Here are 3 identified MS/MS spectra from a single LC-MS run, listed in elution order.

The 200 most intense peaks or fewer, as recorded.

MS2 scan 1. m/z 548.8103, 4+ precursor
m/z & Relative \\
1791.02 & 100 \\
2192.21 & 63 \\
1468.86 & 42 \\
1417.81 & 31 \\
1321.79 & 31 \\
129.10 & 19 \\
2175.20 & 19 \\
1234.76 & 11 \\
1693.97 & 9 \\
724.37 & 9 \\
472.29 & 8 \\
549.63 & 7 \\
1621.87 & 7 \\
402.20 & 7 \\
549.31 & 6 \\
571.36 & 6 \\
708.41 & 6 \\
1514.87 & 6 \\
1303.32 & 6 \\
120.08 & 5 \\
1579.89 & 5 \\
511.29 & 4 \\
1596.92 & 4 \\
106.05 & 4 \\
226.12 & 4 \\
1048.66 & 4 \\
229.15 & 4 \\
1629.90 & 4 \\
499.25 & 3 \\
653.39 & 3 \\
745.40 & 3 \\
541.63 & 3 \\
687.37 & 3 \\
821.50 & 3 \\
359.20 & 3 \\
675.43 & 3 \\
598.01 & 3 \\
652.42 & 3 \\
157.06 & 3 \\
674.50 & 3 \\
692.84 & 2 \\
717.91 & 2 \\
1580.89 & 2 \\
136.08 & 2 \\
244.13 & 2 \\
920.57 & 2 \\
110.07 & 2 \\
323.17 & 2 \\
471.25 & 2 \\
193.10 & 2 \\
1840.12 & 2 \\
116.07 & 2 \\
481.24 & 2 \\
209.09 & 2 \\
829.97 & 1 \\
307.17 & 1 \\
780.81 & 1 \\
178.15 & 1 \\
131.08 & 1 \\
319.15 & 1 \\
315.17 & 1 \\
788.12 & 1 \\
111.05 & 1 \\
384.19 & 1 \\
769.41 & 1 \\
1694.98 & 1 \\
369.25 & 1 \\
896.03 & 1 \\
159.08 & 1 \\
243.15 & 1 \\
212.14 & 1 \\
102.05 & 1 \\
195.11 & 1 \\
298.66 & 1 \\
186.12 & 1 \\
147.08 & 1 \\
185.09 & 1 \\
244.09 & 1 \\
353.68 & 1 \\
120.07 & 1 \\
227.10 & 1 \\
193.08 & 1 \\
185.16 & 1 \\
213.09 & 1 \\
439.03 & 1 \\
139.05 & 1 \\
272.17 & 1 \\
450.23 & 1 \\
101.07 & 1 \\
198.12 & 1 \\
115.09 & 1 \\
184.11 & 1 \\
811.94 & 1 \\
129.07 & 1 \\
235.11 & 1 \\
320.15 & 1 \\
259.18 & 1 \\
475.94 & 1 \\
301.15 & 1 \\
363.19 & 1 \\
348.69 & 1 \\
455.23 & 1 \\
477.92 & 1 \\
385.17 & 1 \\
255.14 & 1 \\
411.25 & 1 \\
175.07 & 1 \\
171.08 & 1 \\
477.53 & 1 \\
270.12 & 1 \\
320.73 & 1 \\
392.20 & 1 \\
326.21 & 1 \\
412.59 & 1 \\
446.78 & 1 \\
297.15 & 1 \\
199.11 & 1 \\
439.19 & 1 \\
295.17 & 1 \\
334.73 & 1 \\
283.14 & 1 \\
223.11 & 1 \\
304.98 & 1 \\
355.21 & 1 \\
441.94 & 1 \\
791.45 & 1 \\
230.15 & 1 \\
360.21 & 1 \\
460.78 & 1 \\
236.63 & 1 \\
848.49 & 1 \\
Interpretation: DKGTPPQFSSVKVIHVISPR
Confidence: 98%
PTMs: none | Molecular formula: C99H162N28O28 | Monoisotopic mass: 2191.2113 Da
Peak annotations: 272.17: y2; 359.20: y3; 472.29: y4; 571.36: y5; 708.41: y6; 821.50: y7; 411.25: y7 2+; 920.57: y8; 460.78: y8 2+; 1048.66: y9; 1234.76: y11; 1321.79: y12; 1468.86: y13; 1596.92: y14; 1693.97: y15; 1791.02: y16; 244.13: b2; 301.15: b3; 402.20: b4; 499.25: b5; 298.66: b6 2+; 724.37: b7; 1621.87: b15; 255.14: y2-NH3; 1579.89: y14-NH3; 226.12: b2-H2O; 227.10: b2-NH3; 283.14: b3-H2O; 384.19: b4-H2O; 385.17: b4-NH3; 481.24: b5-H2O; 353.68: b7-H2O 2+; 471.25: a5; 2192.21: precursor; 131.08: int GT-CO; 147.08: int SS-CO; 157.06: int SS-H2O; 159.08: int GT; 175.07: int SS; 185.09: int SP; 186.12: int KG; 195.11: int PP; 199.11: int TP; 235.11: int FS; 323.17: int PPQ; 101.07: immonium Q; 110.07: immonium H; 120.08: immonium F; 360.21: y3 isotope; 1580.89: y14-NH3 isotope; 1694.98: y15 isotope

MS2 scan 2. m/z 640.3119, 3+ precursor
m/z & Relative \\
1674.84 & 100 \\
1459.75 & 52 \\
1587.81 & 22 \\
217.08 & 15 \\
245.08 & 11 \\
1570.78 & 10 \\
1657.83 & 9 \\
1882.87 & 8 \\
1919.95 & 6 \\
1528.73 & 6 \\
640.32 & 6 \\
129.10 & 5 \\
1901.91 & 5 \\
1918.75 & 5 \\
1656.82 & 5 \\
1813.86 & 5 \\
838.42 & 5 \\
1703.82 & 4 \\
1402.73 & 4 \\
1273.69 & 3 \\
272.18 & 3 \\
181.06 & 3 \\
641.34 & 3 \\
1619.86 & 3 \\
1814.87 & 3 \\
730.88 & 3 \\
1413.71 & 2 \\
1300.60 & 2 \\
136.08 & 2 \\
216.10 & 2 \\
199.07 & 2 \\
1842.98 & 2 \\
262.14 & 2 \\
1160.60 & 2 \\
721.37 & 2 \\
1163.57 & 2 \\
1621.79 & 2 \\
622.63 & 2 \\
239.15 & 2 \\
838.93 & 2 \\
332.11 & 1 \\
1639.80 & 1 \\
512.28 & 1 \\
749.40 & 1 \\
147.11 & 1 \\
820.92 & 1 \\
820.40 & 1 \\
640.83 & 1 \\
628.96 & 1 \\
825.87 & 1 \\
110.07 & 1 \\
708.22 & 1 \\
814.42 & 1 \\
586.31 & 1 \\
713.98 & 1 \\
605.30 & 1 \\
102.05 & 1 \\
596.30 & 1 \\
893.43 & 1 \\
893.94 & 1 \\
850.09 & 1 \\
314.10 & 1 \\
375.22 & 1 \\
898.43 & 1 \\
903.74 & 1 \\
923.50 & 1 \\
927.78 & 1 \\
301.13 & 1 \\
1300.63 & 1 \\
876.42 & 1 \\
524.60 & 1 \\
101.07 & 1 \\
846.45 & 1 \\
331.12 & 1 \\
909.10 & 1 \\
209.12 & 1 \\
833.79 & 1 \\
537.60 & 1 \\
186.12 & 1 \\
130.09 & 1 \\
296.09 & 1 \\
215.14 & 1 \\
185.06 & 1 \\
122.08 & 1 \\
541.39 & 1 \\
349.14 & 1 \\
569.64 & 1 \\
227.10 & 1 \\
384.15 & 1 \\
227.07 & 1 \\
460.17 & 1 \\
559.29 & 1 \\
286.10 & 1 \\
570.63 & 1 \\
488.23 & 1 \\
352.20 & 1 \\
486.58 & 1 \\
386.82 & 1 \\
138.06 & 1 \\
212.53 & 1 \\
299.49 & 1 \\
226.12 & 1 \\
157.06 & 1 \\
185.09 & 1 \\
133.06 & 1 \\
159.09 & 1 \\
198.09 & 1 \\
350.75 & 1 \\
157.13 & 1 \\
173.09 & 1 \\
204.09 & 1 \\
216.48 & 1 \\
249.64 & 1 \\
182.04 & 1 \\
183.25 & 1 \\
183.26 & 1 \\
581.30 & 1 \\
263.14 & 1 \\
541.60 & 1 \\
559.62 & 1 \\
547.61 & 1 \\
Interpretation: DESQGEIYRSIEHLDK
Confidence: 99%
PTMs: none | Molecular formula: C81H127N23O31 | Monoisotopic mass: 1917.9068 Da
Peak annotations: 147.11: y1; 262.14: y2; 375.22: y3; 512.28: y4; 1160.60: y9; 1273.69: y10; 1402.73: y11; 1459.75: y12; 1587.81: y13; 1674.84: y14; 245.08: b2; 332.11: b3; 460.17: b4; 129.10: y1-H2O; 130.09: y1-NH3; 721.37: y12-H2O 2+; 1570.78: y13-NH3; 1656.82: y14-H2O; 1657.83: y14-NH3; 893.43: y15-H2O 2+; 227.07: b2-H2O; 314.10: b3-H2O; 217.08: a2; 198.09: int SQ-H2O; 216.10: int SQ; 101.07: immonium Q; 102.05: immonium E; 110.07: immonium H; 136.08: immonium Y; 263.14: y2 isotope

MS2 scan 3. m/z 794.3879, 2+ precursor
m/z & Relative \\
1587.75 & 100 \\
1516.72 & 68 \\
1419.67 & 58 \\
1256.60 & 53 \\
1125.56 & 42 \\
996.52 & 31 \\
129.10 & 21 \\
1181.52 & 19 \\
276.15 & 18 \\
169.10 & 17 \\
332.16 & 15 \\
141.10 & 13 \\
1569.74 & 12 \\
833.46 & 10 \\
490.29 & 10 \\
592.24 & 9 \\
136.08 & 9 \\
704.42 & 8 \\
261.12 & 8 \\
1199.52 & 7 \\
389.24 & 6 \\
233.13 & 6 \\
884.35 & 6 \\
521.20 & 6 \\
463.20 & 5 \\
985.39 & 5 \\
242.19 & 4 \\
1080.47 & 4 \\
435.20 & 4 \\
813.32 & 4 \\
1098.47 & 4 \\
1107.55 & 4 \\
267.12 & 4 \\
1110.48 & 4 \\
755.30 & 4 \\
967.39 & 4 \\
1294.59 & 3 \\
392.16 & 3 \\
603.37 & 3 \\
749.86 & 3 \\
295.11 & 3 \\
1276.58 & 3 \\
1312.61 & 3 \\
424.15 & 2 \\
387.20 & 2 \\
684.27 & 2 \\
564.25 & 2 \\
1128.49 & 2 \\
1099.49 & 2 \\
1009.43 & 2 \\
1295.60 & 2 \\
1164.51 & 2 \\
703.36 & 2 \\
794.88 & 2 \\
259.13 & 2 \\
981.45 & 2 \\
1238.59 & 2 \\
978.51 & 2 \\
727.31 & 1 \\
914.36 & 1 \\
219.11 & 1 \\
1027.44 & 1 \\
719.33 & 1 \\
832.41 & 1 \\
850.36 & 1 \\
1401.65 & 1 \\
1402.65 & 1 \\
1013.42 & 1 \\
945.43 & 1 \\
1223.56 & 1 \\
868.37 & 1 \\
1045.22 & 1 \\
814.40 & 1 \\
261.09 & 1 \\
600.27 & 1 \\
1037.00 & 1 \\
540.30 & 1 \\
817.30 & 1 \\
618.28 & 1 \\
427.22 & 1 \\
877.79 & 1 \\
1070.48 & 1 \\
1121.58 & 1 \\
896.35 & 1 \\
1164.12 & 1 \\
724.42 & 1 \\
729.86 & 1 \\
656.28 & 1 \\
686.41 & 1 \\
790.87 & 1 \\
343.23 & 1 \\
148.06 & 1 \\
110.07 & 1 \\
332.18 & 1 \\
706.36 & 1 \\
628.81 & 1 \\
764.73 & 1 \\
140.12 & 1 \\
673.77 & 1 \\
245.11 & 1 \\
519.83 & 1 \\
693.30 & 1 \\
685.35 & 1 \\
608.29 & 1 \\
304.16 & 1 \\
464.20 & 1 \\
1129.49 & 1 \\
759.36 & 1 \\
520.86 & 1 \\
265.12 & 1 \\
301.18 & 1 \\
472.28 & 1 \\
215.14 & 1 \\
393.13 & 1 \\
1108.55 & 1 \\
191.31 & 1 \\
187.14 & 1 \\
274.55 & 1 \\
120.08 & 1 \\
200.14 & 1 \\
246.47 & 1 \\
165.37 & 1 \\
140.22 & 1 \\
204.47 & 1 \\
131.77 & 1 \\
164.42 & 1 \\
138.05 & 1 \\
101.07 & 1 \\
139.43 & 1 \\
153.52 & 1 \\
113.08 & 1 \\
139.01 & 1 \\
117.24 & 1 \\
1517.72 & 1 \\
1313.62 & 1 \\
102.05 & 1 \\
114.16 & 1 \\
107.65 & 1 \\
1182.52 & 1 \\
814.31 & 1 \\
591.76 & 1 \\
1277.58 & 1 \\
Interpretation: APYMEYETLTLKE
Confidence: 99%
PTMs: none | Molecular formula: C72H110N14O24S | Monoisotopic mass: 1586.7538 Da
Peak annotations: 148.06: y1; 276.15: y2; 389.24: y3; 490.29: y4; 603.37: y5; 704.42: y6; 833.46: y7; 996.52: y8; 1125.56: y9; 1256.60: y10; 628.81: y10 2+; 1419.67: y11; 1516.72: y12; 169.10: b2; 332.16: b3; 463.20: b4; 592.24: b5; 755.30: b6; 884.35: b7; 985.39: b8; 1098.47: b9; 1199.52: b10; 1312.61: b11; 259.13: y2-NH3; 472.28: y4-H2O; 686.41: y6-H2O; 978.51: y8-H2O; 1107.55: y9-H2O; 1238.59: y10-H2O; 1401.65: y11-H2O; 749.86: y12-H2O 2+; 967.39: b8-H2O; 1080.47: b9-H2O; 1181.52: b10-H2O; 1294.59: b11-H2O; 141.10: a2; 304.16: a3; 435.20: a4; 564.25: a5; 727.31: a6; 1070.48: a9; 1587.75: precursor; 187.14: int TL-CO; 215.14: int TL; 233.13: int PY-CO; 242.19: int LK; 261.09: int ME; 261.12: int PY; 267.12: int YM-CO; 295.11: int YM; 343.23: int TLK; 392.16: int PYM; 424.15: int YME; 521.20: int PYME; 684.27: int PYMEY; 813.32: int PYMEYE; 102.05: immonium E; 136.08: immonium Y; 464.20: b4 isotope; 814.31: int PYMEYE isotope; 1108.55: y9-H2O isotope; 1182.52: b10-H2O isotope; 1295.60: b11-H2O isotope; 1313.62: b11 isotope; 1402.65: y11-H2O isotope; 1517.72: y12 isotope

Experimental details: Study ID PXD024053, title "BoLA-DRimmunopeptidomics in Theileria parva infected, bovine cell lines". The sample material stems from Bos taurus. Immunopeptidomics of Theileria parva-infected bovine lymphocyte cell lines with defined BoLA genotypes, to identify parasite peptides presented by BoLA-I and BoLA-DR as candidate T-cell antigens. These runs hold BoLA-DR (ILA-21) eluted peptides from individual cell lines, split into pooled odd and even HPLC fractions. Cell lysis, BoLA-I depletion then BoLA-DR immunoaffinity capture (ILA-21), acid elution, RP-HPLC fractionation with odd/even pooling; nanoLC-MS/MS on PepMap C18, HCD top20 on Orbitrap Fusion Lumos or Q Exactive HF-X. Sample preparation did not include digestion with a protease.